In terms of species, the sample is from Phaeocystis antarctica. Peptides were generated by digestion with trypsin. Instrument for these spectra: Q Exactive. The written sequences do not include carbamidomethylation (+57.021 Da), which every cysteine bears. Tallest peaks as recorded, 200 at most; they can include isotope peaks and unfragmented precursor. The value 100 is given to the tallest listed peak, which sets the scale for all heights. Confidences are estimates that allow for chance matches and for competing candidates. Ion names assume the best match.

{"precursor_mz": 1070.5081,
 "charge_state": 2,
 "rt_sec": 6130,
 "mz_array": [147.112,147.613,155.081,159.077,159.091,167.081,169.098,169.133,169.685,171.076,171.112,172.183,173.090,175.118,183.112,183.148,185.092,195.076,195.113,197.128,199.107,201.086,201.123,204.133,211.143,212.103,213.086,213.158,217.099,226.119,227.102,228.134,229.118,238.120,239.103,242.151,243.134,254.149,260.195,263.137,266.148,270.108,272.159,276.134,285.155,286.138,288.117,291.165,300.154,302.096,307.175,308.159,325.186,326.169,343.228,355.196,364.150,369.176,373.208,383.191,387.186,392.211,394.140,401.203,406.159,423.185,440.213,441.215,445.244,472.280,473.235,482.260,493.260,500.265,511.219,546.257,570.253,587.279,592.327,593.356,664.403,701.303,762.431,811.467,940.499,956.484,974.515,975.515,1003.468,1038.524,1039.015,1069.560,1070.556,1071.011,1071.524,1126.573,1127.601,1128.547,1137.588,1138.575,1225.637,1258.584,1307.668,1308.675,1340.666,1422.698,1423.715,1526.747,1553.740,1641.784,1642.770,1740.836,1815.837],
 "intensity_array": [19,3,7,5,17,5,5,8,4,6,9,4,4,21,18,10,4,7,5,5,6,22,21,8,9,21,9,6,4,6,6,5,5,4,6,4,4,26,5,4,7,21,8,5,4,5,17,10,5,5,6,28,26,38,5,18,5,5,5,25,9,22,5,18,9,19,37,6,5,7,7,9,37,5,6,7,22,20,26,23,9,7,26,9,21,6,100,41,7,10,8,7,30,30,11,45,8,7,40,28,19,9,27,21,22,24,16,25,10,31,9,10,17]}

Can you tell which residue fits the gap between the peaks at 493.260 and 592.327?
Between the peaks lies a gap of 99.067, matching valine (V), for which the residue mass is 99.068.

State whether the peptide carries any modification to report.
Negative.

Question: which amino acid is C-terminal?
That is lysine (K).

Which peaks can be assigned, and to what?
- 147.11: y1
- 171.11: int GL
- 183.11: int VT-H2O
- 183.15: int PL-CO
- 185.09: int PD-CO
- 195.08: b2-NH3
- 201.12: int VT
- 204.13: y2
- 211.14: int PL
- 212.10: b2
- 213.09: int PD
- 213.16: int IV
- 229.12: int LD
- 270.11: int PDG
- 286.14: int DGL
- 291.17: y3
- 307.18: b3-H2O
- 308.16: b3-NH3
- 325.19: b3
- 326.17: int PLD
- 383.19: int PDGI
- 392.21: y4
- 394.14: int DFM
- 423.19: b4-NH3
- 440.21: b4
- 441.22: b4 13C
- 473.24: int PLDF
- 482.26: int PDGIV
- 493.26: y5
- 570.25: b5-NH3
- 587.28: b5
- 592.33: y6
- 762.43: y8
- 974.52: y10
- 975.52: y10 13C
- 1307.67: y13
- 1308.68: y13 13C
- 1422.70: y14
- 1553.74: y15
- 1815.84: y17

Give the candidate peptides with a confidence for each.
NPLDFMDGLYPDGIVTTSGK
Reliability: strong, 90%

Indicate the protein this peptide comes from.
ABC transporter domain-containing protein (PANT1444_LOCUS7884, A0A7S0EGY2), residues 169 to 188.

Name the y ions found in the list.
y1, y2, y3, y4, y5, y6, y8, y10, y13, y14, y15 and y17.

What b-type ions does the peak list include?
b2, b3, b4 and b5.